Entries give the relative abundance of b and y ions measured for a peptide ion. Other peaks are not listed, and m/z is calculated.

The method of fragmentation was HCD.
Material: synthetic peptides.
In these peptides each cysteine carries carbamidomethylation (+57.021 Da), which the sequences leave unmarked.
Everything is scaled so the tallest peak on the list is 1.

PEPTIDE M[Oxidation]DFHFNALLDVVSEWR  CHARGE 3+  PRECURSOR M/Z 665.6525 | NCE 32
BEGIN PEAKS
175.119:0.140 (y1),
263.070:0.010 (b2),
361.198:0.360 (y2),
404.658:0.110 (b6(2+)),
440.176:0.240 (b7(2+)),
490.241:0.150 (y3),
496.718:0.110 (b8(2+)),
547.197:0.070 (b4),
553.260:0.060 (b9(2+)),
577.273:0.850 (y4),
610.774:0.140 (b10(2+)),
660.308:0.020 (b11(2+)),
676.341:1.000 (y5),
694.265:0.060 (b5),
775.410:0.340 (y6),
808.308:0.140 (b6),
879.345:0.840 (b7),
890.437:0.800 (y7),
992.429:0.500 (b8),
1003.521:0.320 (y8),
1105.514:0.050 (b9),
1220.541:0.260 (b10),
1319.609:0.030 (b11)
END PEAKS

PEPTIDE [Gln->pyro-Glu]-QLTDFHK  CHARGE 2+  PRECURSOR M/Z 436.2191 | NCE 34
BEGIN PEAKS
147.113:0.560 (y1),
225.123:0.410 (b2),
273.637:0.060 (y4(2+)),
284.172:0.780 (y2),
324.161:0.550 (y5(2+)),
326.171:0.250 (b3),
380.703:0.060 (y6(2+)),
431.240:1.000 (y3),
441.198:0.120 (b4),
546.267:0.880 (y4),
647.315:0.910 (y5),
725.325:0.050 (b6)
END PEAKS

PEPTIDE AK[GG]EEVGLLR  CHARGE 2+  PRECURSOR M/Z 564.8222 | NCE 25
BEGIN PEAKS
175.119:0.070 (y1),
288.203:0.070 (y2),
314.182:0.260 (b2),
401.287:0.030 (y3),
443.225:0.120 (b3),
458.309:0.260 (y4),
529.304:0.230 (y8(2+)),
557.377:0.170 (y5),
572.267:0.060 (b4),
671.336:0.110 (b5),
686.420:0.270 (y6),
728.357:0.020 (b6),
815.462:1.000 (y7),
841.441:0.040 (b7),
954.525:0.050 (b8)
END PEAKS

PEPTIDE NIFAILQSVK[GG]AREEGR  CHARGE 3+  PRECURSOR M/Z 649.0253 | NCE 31
BEGIN PEAKS
228.134:0.150 (b2),
232.140:0.020 (y2),
361.183:0.010 (y3),
375.203:0.070 (b3),
446.240:0.050 (b4),
529.789:0.010 (y8(2+)),
559.324:0.020 (b5),
573.305:0.080 (y9(2+)),
637.334:0.150 (y10(2+)),
693.876:0.310 (y11(2+)),
750.418:0.260 (y12(2+)),
785.937:0.380 (y13(2+)),
859.471:1.000 (y14(2+))
END PEAKS

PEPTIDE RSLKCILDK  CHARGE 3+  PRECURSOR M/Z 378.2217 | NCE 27
BEGIN PEAKS
147.113:0.540 (y1),
243.163:0.070 (b4(2+)),
244.140:0.200 (b2),
244.658:0.030 (y4(2+)),
262.140:0.650 (y2),
323.179:0.830 (b5(2+)),
324.673:0.350 (y5(2+)),
357.224:1.000 (b3),
375.224:0.930 (y3),
379.721:0.490 (b6(2+)),
388.720:0.060 (y6(2+)),
436.263:0.130 (b7(2+)),
445.262:0.030 (y7(2+)),
485.319:0.980 (b4),
488.308:0.680 (y4),
488.778:0.020 (y8(2+)),
493.776:0.580 (b8(2+)),
645.350:0.160 (b5),
648.339:0.820 (y5),
758.434:0.080 (b6),
776.433:0.050 (y6)
END PEAKS

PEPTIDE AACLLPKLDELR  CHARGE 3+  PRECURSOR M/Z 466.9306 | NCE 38
BEGIN PEAKS
143.081:0.160 (b2),
175.119:0.150 (y1),
288.203:0.300 (y2),
303.112:0.100 (b3),
387.229:0.120 (y6(2+)),
417.246:0.250 (y3),
435.756:0.440 (y7(2+)),
492.298:0.070 (y8(2+)),
532.273:0.240 (y4),
645.357:0.570 (y5),
773.452:0.280 (y6),
870.504:1.000 (y7),
983.588:0.130 (y8),
1096.672:0.040 (y9)
END PEAKS